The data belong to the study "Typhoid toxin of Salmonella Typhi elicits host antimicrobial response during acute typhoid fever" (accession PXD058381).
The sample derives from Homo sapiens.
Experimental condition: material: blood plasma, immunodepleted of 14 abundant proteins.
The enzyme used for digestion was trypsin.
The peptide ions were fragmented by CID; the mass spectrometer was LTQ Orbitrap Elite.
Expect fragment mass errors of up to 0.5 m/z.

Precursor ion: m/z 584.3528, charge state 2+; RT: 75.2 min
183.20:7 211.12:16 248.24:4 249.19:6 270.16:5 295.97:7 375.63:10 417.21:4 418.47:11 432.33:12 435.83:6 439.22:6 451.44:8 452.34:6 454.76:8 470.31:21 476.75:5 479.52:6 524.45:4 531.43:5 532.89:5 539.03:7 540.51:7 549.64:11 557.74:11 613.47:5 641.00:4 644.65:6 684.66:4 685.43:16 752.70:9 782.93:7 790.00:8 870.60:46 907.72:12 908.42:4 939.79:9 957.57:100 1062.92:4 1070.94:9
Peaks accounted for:
248.24 → y(2) +TK
418.47 → y(4) +GL
531.43 → y(5) +L
644.65 → y(6) +L
870.60 → y(8) +PE
435.83 → y(8)++
957.57 → y(9) +S
479.52 → y(9)++
1070.94 → y(10) +L
211.12 → b(2) +PL
524.45 → b(5) +SPE
939.79 → y(9)-H2O
470.31 → y(9)-H2O++
183.20 → a(2)
270.16 → a(3)
Ranked matches:
- PLSPELLGLTK | high
Modifications: none
Calculated monoisotopic mass: 1166.6911 Da
Protein match: N-acetylmuramoyl-L-alanine amidase (PGLYRP2, Q96PD5)
Organism: Homo sapiens
Precursor neutral mass: 1166.691 Da
Cleavage: one end was not made by the enzyme
Order not fixed by the main ion series: P4-E5, G8-L9, T10-K11